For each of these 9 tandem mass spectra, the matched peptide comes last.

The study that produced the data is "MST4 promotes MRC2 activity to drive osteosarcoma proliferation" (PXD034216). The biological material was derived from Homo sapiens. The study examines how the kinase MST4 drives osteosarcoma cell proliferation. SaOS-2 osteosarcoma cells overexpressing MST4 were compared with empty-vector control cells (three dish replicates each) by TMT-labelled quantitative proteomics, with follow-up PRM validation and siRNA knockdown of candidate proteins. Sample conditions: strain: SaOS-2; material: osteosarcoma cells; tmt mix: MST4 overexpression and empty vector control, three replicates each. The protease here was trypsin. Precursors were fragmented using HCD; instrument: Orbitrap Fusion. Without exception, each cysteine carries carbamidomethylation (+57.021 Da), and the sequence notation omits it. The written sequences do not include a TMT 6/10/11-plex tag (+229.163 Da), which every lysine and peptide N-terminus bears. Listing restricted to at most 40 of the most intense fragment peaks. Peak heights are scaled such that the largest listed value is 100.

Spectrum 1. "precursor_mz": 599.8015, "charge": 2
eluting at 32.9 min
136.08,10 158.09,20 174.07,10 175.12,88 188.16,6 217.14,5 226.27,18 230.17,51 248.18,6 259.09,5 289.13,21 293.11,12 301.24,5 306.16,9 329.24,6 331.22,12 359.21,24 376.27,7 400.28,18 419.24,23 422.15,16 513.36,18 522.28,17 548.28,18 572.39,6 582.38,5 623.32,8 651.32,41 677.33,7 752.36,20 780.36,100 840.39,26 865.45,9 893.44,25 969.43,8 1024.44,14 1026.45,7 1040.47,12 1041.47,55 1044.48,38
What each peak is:
175.12 → y1 +R
306.16 → y2 +M
419.24 → y3 +I
548.28 → y4 +E
677.33 → y5 +E
840.39 → y6 +Y
359.21 → b1 +E
522.28 → b2 +Y
651.32 → b3 +E
780.36 → b4 +E
893.44 → b5 +I
158.09 → y1-NH3
289.13 → y2-NH3
331.22 → a1
623.32 → a3
752.36 → a4
865.45 → a5
259.09 → int EE
293.11 → int YE
422.15 → int YEE
136.08 → Y immonium
230.17 → tag ion
Suggested sequence: EYEEIMR, probability 0.99
Chemical formula: C49[13C]4H84N11[15N]O17S; Protein match: Nucleolar transcription factor 1 (UBTF, P17480); Location: 255-261

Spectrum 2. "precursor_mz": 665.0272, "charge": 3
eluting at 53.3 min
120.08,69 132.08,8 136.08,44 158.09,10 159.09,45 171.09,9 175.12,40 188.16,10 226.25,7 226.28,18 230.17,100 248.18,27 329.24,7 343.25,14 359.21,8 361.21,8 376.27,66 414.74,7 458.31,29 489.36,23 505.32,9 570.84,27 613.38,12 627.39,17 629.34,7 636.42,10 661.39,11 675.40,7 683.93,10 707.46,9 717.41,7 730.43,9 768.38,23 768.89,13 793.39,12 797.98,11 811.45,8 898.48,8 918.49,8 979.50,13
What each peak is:
175.12 → y1 +R
458.31 → y4 +LGL
979.50 → y8
343.25 → b1 +L
414.74 → b5++
629.34 → b9++
768.38 → b11++ +YD
158.09 → y1-NH3
811.45 → b5-NH3
898.48 → b6-NH3
136.08 → Y immonium
159.09 → W immonium
230.17 → tag ion
Suggested sequence: LVDRDSVWGYDLGLR, probability 0.90
Chemical formula: C87[13C]4H142N23[15N]O26; Protein match: Myogenesis-regulating glycosidase (MYORG, Q6NSJ0); Location: 518-532

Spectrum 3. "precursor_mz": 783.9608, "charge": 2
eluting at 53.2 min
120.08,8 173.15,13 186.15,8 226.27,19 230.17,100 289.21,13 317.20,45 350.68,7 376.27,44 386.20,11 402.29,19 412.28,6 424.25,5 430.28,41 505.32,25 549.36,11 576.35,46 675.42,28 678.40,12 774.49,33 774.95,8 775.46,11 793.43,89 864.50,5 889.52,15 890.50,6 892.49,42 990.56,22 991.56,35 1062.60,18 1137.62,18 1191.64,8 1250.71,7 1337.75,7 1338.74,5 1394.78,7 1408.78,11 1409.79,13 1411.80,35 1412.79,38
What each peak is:
376.27 → y1 +K
505.32 → y2 +E
576.35 → y3 +A
675.42 → y4 +V
774.49 → y5 +V
889.52 → y6 +D
990.56 → y7 +T
1137.62 → y8 +F
1250.71 → y9 +L
317.20 → b1 +S
430.28 → b2 +L
678.40 → b4 +FT
793.43 → b5 +D
892.49 → b6 +V
991.56 → b7 +V
1062.60 → b8 +A
1191.64 → b9 +E
412.28 → b2-H2O
289.21 → a1
402.29 → a2
549.36 → a3
864.50 → a6
774.95 → p-H2O++
120.08 → F immonium
230.17 → tag ion
775.46 → p-H2O++ isotope
Suggested sequence: SLFTDVVAEK, probability 0.99
Chemical formula: C66[13C]8H121N13[15N]2O21; Protein match: Alpha-2-macroglobulin (A2M, Q7SIH1); Location: 72-81

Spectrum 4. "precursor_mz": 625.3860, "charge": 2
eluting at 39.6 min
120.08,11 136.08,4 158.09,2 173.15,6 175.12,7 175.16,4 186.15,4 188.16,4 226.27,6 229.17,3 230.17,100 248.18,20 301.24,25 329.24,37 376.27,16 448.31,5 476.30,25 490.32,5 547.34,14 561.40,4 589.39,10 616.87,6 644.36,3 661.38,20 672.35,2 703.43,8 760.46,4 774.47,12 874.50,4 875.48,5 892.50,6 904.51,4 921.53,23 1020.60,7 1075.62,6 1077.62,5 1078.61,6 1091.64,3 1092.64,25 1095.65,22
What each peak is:
376.27 → y1 +K
490.32 → y2 +N
547.34 → y3 +G
661.38 → y4 +N
774.47 → y5 +L
921.53 → y6 +F
329.24 → b1 +V
476.30 → b2 +F
589.39 → b3 +L
703.43 → b4 +N
760.46 → b5 +G
874.50 → b6 +N
644.36 → y4-NH3
904.51 → y6-NH3
301.24 → a1
448.31 → a2
561.40 → a3
616.87 → p-NH3++
120.08 → F immonium
230.17 → tag ion
Suggested sequence: VFLNGNK, probability 0.99
Chemical formula: C52[13C]8H98N12[15N]2O14; Protein match: DNA topoisomerase 2-alpha (TOP2A, P11388); Location: 255-261

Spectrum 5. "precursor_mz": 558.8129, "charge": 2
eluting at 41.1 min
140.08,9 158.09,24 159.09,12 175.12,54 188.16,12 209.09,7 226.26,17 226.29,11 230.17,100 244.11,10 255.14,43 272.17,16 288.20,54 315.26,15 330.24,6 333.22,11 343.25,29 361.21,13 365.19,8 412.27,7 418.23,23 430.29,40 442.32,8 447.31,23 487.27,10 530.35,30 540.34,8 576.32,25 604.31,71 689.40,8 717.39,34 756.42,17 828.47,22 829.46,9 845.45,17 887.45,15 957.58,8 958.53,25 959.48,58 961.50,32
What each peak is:
175.12 → y1 +R
272.17 → y2 +P
756.42 → y6
361.21 → b1 +M
418.23 → b2 +G
604.31 → b3 +W
717.39 → b4 +I
845.45 → b5 +Q
158.09 → y1-NH3
255.14 → y2-NH3
333.22 → a1
576.32 → a3
689.40 → a4
159.09 → W immonium
230.17 → tag ion
Suggested sequence: MGWIQPR, probability 0.99
Chemical formula: C48[13C]4H82N13[15N]O11S; Protein match: Ribosome biogenesis protein BOP1 (BOP1, Q14137); Location: 265-271

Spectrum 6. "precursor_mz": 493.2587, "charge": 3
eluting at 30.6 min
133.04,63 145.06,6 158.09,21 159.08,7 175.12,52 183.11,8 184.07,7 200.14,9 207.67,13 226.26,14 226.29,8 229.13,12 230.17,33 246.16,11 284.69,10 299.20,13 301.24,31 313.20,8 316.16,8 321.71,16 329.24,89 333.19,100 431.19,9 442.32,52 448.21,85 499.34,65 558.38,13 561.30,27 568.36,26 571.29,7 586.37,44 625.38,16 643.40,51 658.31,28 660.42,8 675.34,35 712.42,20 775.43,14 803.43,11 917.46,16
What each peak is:
175.12 → y1 +R
246.16 → y2 +A
333.19 → y3 +S
448.21 → y4 +D
561.30 → y5 +L
675.34 → y6 +N
329.24 → b1 +V
442.32 → b2 +I
499.34 → b3 +G
586.37 → b4 +S
643.40 → b5 +G
803.43 → b6 +C
917.46 → b7 +N
158.09 → y1-NH3
229.13 → y2-NH3
316.16 → y3-NH3
431.19 → y4-NH3
658.31 → y6-NH3
568.36 → b4-H2O
625.38 → b5-H2O
301.24 → a1
558.38 → a4
775.43 → a6
145.06 → int GS
159.08 → int SA
133.04 → C(cam) immonium
230.17 → tag ion
Suggested sequence: VIGSGCNLDSAR, probability 0.99
Chemical formula: C57[13C]4H105N18[15N]O21S

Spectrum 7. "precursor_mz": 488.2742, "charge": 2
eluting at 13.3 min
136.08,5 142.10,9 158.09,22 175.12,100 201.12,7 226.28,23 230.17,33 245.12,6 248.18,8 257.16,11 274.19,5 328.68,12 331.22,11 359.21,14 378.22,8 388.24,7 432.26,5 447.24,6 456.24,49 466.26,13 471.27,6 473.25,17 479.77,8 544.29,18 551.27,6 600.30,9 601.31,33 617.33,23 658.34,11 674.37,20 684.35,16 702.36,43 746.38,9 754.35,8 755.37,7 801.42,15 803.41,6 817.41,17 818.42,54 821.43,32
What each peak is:
175.12 → y1 +R
274.19 → y2 +V
432.26 → y4 +GT
617.33 → y6 +NA
359.21 → b1 +E
473.25 → b2 +N
544.29 → b3 +A
601.31 → b4 +G
702.36 → b5 +T
801.42 → b6 +V
158.09 → y1-NH3
257.16 → y2-NH3
600.30 → y6-NH3
684.35 → b5-H2O
331.22 → a1
674.37 → a5
479.77 → p-NH3++
201.12 → int TV
230.17 → tag ion
Suggested sequence: ENAGTVR, probability 0.99
Chemical formula: C37[13C]4H71N12[15N]O14; Protein match: Protein pelota homolog (PELO, Q9BRX2); Location: 338-344

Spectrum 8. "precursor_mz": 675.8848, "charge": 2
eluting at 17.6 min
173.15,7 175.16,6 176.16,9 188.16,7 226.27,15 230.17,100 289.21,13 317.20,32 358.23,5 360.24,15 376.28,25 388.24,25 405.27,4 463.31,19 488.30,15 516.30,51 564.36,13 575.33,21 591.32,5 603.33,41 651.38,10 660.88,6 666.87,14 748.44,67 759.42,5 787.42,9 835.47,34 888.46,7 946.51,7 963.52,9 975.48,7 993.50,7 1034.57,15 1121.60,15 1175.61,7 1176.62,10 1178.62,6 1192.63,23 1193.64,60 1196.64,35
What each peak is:
376.28 → y1 +K
463.31 → y2 +S
564.36 → y3 +T
651.38 → y4 +S
748.44 → y5 +P
835.47 → y6 +S
963.52 → y7 +Q
1034.57 → y8 +A
317.20 → b1 +S
388.24 → b2 +A
516.30 → b3 +Q
603.33 → b4 +S
787.42 → b6 +PS
888.46 → b7 +T
975.48 → b8 +S
946.51 → y7-NH3
289.21 → a1
360.24 → a2
488.30 → a3
575.33 → a4
759.42 → a6
230.17 → tag ion
Suggested sequence: SAQSPSTSK, probability 0.99
Chemical formula: C51[13C]8H101N13[15N]2O20; Protein match: E3 ubiquitin-protein ligase TRIP12 (TRIP12, Q14669); Location: 124-132

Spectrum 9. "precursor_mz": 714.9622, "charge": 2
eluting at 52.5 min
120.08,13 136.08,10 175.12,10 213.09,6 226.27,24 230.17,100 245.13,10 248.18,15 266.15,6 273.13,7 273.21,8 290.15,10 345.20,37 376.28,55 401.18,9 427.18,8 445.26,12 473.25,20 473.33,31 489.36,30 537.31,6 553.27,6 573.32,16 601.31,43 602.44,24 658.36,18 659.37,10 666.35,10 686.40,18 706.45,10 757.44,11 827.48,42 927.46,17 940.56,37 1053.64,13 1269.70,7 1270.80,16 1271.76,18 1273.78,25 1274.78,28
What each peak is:
376.28 → y1 +K
489.36 → y2 +L
602.44 → y3 +L
345.20 → b1 +D
473.25 → b2 +Q
601.31 → b3 +Q
827.48 → b5 +LL
940.56 → b6 +L
1053.64 → b7 +L
445.26 → a2
573.32 → a3
706.45 → p-NH3++
230.17 → tag ion
Suggested sequence: DQQLLLLK, probability 0.99
Chemical formula: C60[13C]8H119N13[15N]2O17; Protein match: Acyl-CoA:lysophosphatidylglycerol acyltransferase 1 (LPGAT1, Q92604); Location: 157-164